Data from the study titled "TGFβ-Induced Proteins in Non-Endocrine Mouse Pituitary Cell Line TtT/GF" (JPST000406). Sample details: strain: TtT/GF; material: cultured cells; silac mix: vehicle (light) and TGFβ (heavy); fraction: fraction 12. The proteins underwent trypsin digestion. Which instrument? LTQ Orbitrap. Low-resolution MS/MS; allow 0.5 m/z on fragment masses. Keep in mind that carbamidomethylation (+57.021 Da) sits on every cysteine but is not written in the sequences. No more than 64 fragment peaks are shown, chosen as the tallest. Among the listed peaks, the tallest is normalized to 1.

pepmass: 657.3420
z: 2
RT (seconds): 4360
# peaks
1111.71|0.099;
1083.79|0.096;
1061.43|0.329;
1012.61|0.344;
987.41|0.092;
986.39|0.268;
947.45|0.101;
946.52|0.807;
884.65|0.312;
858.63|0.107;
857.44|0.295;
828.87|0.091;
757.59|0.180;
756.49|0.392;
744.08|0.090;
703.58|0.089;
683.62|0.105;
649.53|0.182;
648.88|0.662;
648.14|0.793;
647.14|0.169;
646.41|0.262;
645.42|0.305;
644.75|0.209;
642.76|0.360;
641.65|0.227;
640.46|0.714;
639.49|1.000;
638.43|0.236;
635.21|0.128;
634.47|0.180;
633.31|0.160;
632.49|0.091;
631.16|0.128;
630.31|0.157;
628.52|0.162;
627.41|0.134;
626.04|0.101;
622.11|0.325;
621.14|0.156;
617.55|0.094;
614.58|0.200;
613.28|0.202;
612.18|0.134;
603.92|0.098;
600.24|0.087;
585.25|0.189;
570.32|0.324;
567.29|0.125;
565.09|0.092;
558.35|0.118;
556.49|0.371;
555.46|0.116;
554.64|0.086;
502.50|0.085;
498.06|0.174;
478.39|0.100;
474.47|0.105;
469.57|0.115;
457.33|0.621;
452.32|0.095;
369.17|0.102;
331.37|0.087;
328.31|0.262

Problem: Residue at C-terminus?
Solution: The residue is arginine (R).

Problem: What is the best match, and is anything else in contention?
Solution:
1. AMVQQWLEFR(+6)	almost certain

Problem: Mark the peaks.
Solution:
- y2, 328.31
- y3, 457.33
- y8++, 556.49
- b5, 558.35
- y4, 570.32
- y9++, 622.11
- parent-H2O++, 648.14
- y5, 756.49
- y5 isotope, 757.59
- b7, 857.44
- b7 isotope, 858.63
- y6, 884.65
- y7, 1012.61
- y8, 1111.71

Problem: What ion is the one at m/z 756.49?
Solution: What appears at m/z 756.49 is y5, namely the last 5 residues (WLEFR), charge 1+.

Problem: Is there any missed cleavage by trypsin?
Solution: Zero missed sites.

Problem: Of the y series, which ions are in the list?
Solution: y2, y3, y4, y5, y6, y7, y8 and y9.